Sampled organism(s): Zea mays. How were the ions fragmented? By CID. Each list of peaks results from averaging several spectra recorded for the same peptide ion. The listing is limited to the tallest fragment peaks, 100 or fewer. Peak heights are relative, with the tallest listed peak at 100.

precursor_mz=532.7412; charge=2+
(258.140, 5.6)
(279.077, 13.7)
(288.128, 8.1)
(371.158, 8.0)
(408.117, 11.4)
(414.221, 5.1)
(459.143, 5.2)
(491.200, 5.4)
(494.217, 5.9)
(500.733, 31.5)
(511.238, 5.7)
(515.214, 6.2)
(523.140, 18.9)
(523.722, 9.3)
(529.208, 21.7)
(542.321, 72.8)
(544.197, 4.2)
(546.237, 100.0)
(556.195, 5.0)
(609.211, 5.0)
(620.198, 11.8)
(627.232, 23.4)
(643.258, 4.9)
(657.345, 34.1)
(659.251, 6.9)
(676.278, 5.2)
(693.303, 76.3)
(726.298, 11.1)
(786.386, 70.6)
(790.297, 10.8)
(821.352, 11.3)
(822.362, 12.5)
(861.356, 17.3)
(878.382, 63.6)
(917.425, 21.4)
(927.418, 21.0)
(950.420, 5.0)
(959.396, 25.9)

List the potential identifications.
M[Oxidation]MEDPAVQK
Probability correct: 95%
Lower-ranked matches: nothing close

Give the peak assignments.
y2-NH3 (258.140); b2 (279.077); b3 (408.117); b4-CH4SO (459.143); prec-CH4SO^2 (500.733); b4 (523.140); prec-H2O^2 (523.722); y5 (542.321); b5-CH4SO (556.195); b5 (620.198); b6-CH4SO (627.232); y6 (657.345); b7-CH4SO (726.298); y7 (786.386); b7 (790.297); y8 (917.425)

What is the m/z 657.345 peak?
m/z 657.345, ion y6, the last 6 residues (DPAVQK), charge 1+.

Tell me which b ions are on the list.
b2, b3, b4, b5 and b7.

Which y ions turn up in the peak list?
y5, y6, y7 and y8.